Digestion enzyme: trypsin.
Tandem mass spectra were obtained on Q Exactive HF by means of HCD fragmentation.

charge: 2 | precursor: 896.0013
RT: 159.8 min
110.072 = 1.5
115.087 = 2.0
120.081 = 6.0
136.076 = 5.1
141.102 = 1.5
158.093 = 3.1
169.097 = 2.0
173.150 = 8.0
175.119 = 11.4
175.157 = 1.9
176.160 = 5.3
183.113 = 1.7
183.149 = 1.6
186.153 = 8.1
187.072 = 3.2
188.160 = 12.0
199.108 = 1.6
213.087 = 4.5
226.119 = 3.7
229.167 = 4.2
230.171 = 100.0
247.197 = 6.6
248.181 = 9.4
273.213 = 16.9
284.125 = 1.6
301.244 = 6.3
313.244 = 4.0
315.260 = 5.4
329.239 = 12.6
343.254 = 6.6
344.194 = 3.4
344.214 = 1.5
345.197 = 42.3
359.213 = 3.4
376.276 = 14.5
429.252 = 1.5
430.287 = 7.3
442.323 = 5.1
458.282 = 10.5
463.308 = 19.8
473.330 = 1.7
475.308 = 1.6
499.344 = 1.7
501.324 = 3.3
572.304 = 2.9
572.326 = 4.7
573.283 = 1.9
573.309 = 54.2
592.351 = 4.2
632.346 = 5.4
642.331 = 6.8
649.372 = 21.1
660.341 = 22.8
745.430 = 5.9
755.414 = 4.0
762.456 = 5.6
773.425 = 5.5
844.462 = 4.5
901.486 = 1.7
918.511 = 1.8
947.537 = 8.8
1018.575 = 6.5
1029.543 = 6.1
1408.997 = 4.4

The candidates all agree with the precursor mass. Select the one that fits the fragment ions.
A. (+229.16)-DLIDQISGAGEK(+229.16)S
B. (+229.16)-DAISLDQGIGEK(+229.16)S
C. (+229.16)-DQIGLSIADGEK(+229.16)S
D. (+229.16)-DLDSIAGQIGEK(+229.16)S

(+229.16)-DLDSIAGQIGEK(+229.16)S, candidate D. Count the b and y ions that match: 5 for A, 8 for B, 4 for C and 14 for D.

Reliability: 99%
Assigned peaks:
230.171: tag ion
573.309: b3
345.197: b1
660.341: b4
649.372: y4
463.308: y2
458.282: b2
947.537: y7
430.287: a2
642.331: b4-H2O
1018.575: y8
1029.543: b8
745.430: y5-NH3
762.456: y5
773.425: b5
632.346: y4-NH3
844.462: b6
592.351: y3
755.414: b5-H2O
187.072: internal GE
901.486: b7